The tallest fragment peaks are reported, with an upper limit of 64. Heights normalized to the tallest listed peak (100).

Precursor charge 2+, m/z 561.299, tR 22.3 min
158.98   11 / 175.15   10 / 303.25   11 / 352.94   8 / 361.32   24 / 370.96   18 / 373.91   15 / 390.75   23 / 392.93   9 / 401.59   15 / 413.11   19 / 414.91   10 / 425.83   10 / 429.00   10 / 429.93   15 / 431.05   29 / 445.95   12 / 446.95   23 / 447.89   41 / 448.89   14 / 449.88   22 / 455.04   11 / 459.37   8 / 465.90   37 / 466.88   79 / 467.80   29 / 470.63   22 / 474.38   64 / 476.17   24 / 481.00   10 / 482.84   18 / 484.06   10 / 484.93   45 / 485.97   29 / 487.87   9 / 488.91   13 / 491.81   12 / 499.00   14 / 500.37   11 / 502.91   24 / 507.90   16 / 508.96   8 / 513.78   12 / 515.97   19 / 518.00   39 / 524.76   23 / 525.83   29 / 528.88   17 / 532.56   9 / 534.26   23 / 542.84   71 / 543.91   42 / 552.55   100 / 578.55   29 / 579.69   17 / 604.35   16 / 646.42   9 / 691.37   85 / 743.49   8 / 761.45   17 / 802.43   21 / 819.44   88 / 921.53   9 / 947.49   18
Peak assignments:
m/z 175.15: y1 or b2
m/z 303.25: b3
m/z 361.32: y3
m/z 413.11: b4-H2O
m/z 431.05: b4
m/z 474.38: y8++ or b9++
m/z 476.17: y4
m/z 518.00: y9++ or b5
m/z 552.55: precursor-H2O++
m/z 604.35: y5
m/z 646.42: b6
m/z 691.37: y6
m/z 761.45: b7
m/z 819.44: y7
m/z 947.49: y8 or b9
Proposed peptide: SSKQSKDVSR (0.99)
Protein: Clathrin light chain (CLTB, A0A6J0TED3) | Location: 205-214 | Observed mass: 1120.583 Da | Order not shown by the fragments: S1-K3, V8-R10

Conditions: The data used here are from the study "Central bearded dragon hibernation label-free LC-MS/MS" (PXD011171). Sample species: Pogona vitticeps. Proteins were proteolysed with trypsin. Acquired on Orbitrap Fusion Lumos. MS2 resolution: low (0.5 m/z tolerance).